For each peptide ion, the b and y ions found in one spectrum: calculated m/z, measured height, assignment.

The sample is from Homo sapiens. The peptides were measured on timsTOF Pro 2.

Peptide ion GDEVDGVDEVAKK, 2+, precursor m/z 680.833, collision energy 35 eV
302.098	56	b3
346.245	35	y3
401.167	48	b4
516.194	30	b5
574.356	55	y5
689.383	100	y6
788.451	47	y7
845.473	22	y8
916.353	53	b9
960.500	29	y9
1015.421	57	b10
1059.568	35	y10
1086.459	53	b11
1188.611	42	y11

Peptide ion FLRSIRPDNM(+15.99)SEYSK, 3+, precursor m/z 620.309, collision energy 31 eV
493.283	27	b8²⁺
526.251	56	y4
613.283	34	y5
617.377	59	b5
678.317	82	y11²⁺
721.833	68	y12²⁺
731.859	100	b12²⁺
760.318	50	y6
813.391	58	b13²⁺
856.907	63	b14²⁺
874.361	67	y7
1086.441	36	y9

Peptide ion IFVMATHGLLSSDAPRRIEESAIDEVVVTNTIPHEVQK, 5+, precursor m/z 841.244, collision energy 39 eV
261.160	44	b2
360.228	38	b3
369.201	38	y6²⁺
476.267	87	y8²⁺
491.269	18	b4
503.282	24	y4
533.288	34	y9²⁺
583.812	81	y10²⁺
633.346	31	y11²⁺
663.353	31	b6
737.394	100	y6
770.895	68	b15²⁺
800.412	33	b7
850.478	51	y7
910.991	84	y16²⁺
951.526	38	y8
1065.569	26	y9
1112.581	50	b20²⁺
1166.616	27	y10
1265.685	17	y11
1370.192	43	b25²⁺
1372.693	27	b13
1518.795	28	b28²⁺

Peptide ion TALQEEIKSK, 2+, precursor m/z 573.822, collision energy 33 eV
234.145	71	y2
286.176	56	b3
362.240	79	y3
414.235	29	b4
475.324	75	y4
543.277	66	b5
604.366	53	y5
672.320	56	b6
733.409	54	y6
785.404	39	b7
861.468	66	y7
913.499	29	b8
974.552	100	y8
1000.531	32	b9
1045.589	46	y9

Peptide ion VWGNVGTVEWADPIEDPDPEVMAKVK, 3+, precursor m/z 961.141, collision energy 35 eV
286.155	38	b2
374.276	46	y3
451.262	72	y8²⁺
457.219	36	b4
556.288	100	b5
557.302	36	y10²⁺
576.354	39	y5
614.816	67	y11²⁺
679.337	33	y12²⁺
714.357	8	b7
735.879	10	y13²⁺
784.405	44	y14²⁺
813.425	30	b8
841.919	37	y15²⁺
942.468	44	b9
970.477	20	y17²⁺
1034.998	39	y18²⁺
1113.597	36	y10
1163.567	35	y21²⁺
1213.101	39	y22²⁺
1228.624	23	y11
1270.123	49	y23²⁺
1298.634	57	y24²⁺
1314.611	18	b12
1391.673	27	y25²⁺
1567.804	4	y14